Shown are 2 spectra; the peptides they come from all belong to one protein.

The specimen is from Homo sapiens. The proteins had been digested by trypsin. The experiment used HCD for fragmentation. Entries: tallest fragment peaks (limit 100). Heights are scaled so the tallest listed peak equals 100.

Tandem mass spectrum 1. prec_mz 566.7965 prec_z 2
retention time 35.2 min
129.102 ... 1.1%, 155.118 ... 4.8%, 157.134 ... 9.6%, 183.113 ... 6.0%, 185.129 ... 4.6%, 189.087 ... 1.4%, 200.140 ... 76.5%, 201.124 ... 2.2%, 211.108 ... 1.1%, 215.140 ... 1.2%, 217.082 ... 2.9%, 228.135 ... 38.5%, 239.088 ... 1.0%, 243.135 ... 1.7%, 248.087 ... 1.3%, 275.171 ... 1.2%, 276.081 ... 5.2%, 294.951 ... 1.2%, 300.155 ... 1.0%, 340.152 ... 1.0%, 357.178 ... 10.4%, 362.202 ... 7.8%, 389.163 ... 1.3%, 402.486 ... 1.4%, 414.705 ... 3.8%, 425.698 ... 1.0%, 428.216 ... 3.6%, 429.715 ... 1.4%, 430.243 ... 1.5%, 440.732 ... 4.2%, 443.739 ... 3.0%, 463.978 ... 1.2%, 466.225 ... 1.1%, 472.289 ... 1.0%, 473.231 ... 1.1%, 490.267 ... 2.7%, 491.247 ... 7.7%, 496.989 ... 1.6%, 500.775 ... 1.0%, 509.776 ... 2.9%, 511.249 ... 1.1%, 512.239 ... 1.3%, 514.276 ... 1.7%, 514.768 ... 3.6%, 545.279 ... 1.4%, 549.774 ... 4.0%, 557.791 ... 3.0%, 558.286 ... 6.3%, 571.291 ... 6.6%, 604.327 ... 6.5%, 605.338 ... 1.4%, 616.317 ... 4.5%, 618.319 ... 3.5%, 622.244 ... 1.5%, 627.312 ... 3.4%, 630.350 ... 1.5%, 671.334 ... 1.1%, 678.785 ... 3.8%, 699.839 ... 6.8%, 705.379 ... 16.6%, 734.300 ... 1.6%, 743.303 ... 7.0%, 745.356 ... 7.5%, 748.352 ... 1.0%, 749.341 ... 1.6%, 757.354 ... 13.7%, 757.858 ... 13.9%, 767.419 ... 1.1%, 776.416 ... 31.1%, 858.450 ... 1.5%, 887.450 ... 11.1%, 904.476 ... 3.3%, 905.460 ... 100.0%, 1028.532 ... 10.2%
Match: NIQ(+0.98)ATLESQK
Confidence in the match: 0.99
Annotation:
275.171,y2 +QK
362.202,y3 +S
491.247,y4 +E
604.327,y5 +L
705.379,y6 +T
776.416,y7 +A
905.460,y8 +Q(+0.98)
509.776,y9(2+) +I
228.135,b2 +NI
357.178,b3 +Q(+0.98)
428.216,b4 +A
129.102,y1-H2O
887.450,y8-H2O
500.775,y9-H2O(2+)
211.108,b2-NH3
340.152,b3-NH3
511.249,b5-H2O
512.239,b5-NH3
200.140,a2
557.791,precursor-H2O(2+)
558.286,precursor-NH3(2+)
189.087,int(ES-CO)
215.140,int(TL)
217.082,int(ES)
243.135,int(IQ(+0.98))

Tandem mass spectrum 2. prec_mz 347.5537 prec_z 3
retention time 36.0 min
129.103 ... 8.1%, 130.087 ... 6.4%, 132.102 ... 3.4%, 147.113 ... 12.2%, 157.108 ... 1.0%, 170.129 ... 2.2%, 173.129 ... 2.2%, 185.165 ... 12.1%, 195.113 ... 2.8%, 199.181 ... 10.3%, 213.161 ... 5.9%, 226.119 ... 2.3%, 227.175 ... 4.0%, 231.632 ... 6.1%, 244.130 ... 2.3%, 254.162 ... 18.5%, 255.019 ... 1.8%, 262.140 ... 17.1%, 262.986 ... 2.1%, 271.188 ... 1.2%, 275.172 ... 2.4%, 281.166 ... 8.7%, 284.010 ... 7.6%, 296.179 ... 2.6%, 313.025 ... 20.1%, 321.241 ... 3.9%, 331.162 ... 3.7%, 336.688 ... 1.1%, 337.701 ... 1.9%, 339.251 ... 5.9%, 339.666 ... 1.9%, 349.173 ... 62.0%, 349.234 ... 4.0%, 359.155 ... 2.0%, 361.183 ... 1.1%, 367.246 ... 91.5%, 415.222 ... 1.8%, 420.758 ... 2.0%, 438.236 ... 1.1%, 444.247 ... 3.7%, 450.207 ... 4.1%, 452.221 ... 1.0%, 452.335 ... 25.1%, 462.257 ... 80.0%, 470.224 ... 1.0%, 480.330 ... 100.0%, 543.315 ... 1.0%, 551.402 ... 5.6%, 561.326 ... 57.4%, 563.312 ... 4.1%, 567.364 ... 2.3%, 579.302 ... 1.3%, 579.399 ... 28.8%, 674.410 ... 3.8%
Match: RPIIVISDK
Confidence in the match: 0.99
Annotation:
147.113,y1 +K
262.140,y2 +D
349.173,y3 +S
462.257,y4 +I
231.632,y4(2+)
561.326,y5 +V
281.166,y5(2+)
674.410,y6 +I
254.162,b2 +RP
367.246,b3 +I
480.330,b4 +I
579.399,b5 +V
129.103,y1-H2O
130.087,y1-NH3
244.130,y2-H2O
331.162,y3-H2O
444.247,y4-H2O
543.315,y5-H2O
349.234,b3-H2O
339.251,a3
452.335,a4
551.402,a5
185.165,int(IV-CO)
199.181,int(II-CO)
213.161,int(IV)
227.175,int(II)
415.222,int(VISD)

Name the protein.
Tumor necrosis factor alpha-induced protein 3 (TNFAIP3, P21580).

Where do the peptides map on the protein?
NIQATLESQK (72-81), RPIIVISDK (205-213).

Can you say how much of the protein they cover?
The peptides include 19 of the 790 residues of the protein (2%).